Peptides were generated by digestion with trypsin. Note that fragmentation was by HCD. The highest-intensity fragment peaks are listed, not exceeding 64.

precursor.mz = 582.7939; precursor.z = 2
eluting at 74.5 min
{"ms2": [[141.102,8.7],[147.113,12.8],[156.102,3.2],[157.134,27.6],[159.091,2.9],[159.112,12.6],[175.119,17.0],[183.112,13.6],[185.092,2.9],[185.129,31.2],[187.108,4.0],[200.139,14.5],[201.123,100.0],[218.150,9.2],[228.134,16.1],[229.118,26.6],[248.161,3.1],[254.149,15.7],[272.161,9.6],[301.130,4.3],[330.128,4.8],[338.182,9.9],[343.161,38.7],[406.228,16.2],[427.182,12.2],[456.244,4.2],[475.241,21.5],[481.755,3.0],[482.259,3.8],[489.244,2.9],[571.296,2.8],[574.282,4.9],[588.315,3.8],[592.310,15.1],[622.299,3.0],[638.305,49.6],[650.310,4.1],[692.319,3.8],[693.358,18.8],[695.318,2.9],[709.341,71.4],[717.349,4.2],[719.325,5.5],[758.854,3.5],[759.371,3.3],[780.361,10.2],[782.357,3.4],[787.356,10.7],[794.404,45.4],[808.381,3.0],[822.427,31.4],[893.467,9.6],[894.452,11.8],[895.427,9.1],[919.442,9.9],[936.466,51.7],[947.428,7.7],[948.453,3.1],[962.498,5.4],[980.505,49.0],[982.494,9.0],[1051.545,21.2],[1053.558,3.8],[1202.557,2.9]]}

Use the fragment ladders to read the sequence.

Converting the precursor at m/z 582.7939 (2+) to neutral mass gives 1163.573 Da.

y ions, from the C-terminus, starting at water plus a proton (19.018):
y1 175.119: +156.101 = R
y2 338.182: +163.063 = Y
y3 475.241: +137.059 = H
y4 638.305: +163.064 = Y
y5 709.341: +71.036 = A
y6 822.427: +113.086 = L/I
y7 936.466: +114.039 = N
Subtract the last y ion from the whole peptide (MH+): 228.11 = possibly D + L/I, or E + V

From the N-terminus, the b series, with one proton (1.007) as its origin:
b2 229.118: +228.111 = possibly D + L/I, or E + V, or M + P
b3 343.161: +114.043 = N
b4 456.244: +113.083 = L/I

Together the steps give {228.111}NLAYHYR, with each open stretch written as its mass. I and L are not distinguished.

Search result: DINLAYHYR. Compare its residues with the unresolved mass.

228.111 Da is DI, whose residues add up to 228.111.
The peptide's calculated mass is 1163.572 Da.

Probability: 90%
Could also be: DLNLAYHYR - 10%
Fragment assignments, assuming the first: 175.119 is y1, 338.182 is y2, 475.241 is y3, 638.305 is y4, 709.341 is y5, 822.427 is y6, 936.466 is y7, 229.118 is b2, 343.161 is b3, 456.244 is b4, 692.319 is y5-17, 919.442 is y7-17, 201.123 is a2, 574.282 is p-17^2, 200.139 is internal IN-28, 228.134 is internal IN, 301.130 is internal YH
Probable second peptide in the scan: IASVTTWGTTK [z=2] - 147.113 is y1, 185.129 is b2, 248.161 is y2, 272.161 is b3, 406.228 is y4, 592.310 is y5, 693.358 is y6, 794.404 is y7, 893.467 is y8, 980.505 is y9, 1051.545 is y10